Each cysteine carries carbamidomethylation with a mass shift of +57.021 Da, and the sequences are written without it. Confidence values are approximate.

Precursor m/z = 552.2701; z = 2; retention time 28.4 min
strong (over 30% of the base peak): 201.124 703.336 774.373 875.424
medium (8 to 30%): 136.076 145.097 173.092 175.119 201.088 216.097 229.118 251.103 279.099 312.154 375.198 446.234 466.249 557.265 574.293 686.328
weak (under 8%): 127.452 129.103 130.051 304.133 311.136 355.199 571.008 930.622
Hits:
#1 DLTAEQAAER: 99%
PTMs: none | Molecular formula: C44H74N14O19 | Error: +0.2 ppm | Source protein: Galactose-1-phosphate uridylyltransferase (galT, P09148) | Organism: Escherichia coli | Precursor neutral mass: 1102.526 Da | Order taken from the database: D1-L2, A8-E9
Assigned peaks:
145.10: internal TA-28
173.09: internal TA
175.12: y1
201.09: internal AE
201.12: a2
229.12: b2
312.15: b3-18
375.20: y3
446.23: y4
557.27: y5-17
574.29: y5
703.34: y6
774.37: y7
875.42: y8

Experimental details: Proteins were digested with trypsin. Instrument used: Q Exactive HF.